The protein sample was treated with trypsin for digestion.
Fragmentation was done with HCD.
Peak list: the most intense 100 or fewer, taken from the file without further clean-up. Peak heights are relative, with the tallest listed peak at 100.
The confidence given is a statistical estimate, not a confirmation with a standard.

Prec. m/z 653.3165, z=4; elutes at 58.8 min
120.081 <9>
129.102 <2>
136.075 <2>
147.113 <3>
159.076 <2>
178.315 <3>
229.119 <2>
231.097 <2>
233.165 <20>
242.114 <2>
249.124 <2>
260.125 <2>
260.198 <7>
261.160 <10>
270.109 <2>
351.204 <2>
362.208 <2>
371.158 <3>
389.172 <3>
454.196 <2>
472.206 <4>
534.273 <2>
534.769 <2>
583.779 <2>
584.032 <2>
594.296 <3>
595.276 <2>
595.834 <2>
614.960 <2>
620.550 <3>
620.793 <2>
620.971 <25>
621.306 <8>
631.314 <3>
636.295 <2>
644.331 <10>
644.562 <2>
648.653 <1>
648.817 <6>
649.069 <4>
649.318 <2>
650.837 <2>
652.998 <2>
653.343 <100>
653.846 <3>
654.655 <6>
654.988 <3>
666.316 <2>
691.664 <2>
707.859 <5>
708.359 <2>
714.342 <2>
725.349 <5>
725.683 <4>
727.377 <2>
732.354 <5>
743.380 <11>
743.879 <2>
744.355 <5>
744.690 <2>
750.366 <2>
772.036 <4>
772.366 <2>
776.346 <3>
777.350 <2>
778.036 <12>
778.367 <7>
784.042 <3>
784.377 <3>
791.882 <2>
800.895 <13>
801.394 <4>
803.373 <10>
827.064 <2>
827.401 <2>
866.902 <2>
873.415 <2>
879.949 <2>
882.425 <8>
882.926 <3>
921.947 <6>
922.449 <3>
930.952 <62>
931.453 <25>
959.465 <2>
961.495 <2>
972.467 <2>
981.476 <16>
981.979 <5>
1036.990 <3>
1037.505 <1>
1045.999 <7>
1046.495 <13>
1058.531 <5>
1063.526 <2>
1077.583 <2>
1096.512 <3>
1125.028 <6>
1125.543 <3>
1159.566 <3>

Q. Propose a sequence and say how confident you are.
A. IFTGTETPYDANIIRDHADEFGK
Assignment confidence: very strong, 99%

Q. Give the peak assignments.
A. y16^2+ (930.952) | y16^3+ (620.971) | y16^2+ isotope (931.453) | a2 (233.165) | y17^2+ (981.476) | y18^2+ isotope (1046.495) | y14^2+ (800.895) | y13^2+ (743.380) | b2 (261.160) | y7 (803.373) | immonium F (120.081) | y16^3+ isotope (621.306) | y15^2+ (882.425) | y18^2+ (1045.999) | precursor-18^4+ (648.817) | y16-18^2+ (921.947) | y20^2+ (1125.028) | y17^2+ isotope (981.979) | b7-18 (732.354) | y12^2+ (707.859) | precursor-17^4+ (649.069) | y14^2+ isotope (801.394) | b6-18 (631.314) | y18-18^2+ (1036.990) | y21^3+ isotope (784.377) | TGTE internal (389.172) | y1 (147.113) | y16-18^2+ isotope (922.449) | y15^2+ isotope (882.926) | y10^2+ (594.296) | y21^3+ (784.042) | y19^2+ (1096.512) | b3 (362.208) | y11^2+ (650.837) | b7 (750.366) | y3 (351.204) | TG internal (159.076) | TE internal (231.097) | TGT-18 internal (242.114) | y1-18 (129.102) | FT internal (249.124) | y17-18^2+ (972.467) | TGT internal (260.125) | y14-18^2+ (791.882) | y6 (666.316) | y13^2+ isotope (743.879) | precursor-17^4+ isotope (649.318) | y15-18^2+ (873.415) | y5 (595.276) | immonium Y (136.075) | y14^3+ (534.273) | y12^2+ isotope (708.359)

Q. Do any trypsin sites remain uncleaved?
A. n = 1; after R15.

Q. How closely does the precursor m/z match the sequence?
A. A theoretical m/z of 653.3172 puts the error at -1.1 ppm.

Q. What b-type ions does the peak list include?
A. b2, b3 and b7.

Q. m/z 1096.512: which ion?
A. At m/z 1096.512: y19^2+, corresponding to the last 19 residues (TETPYDANIIRDHADEFGK), charge 2+.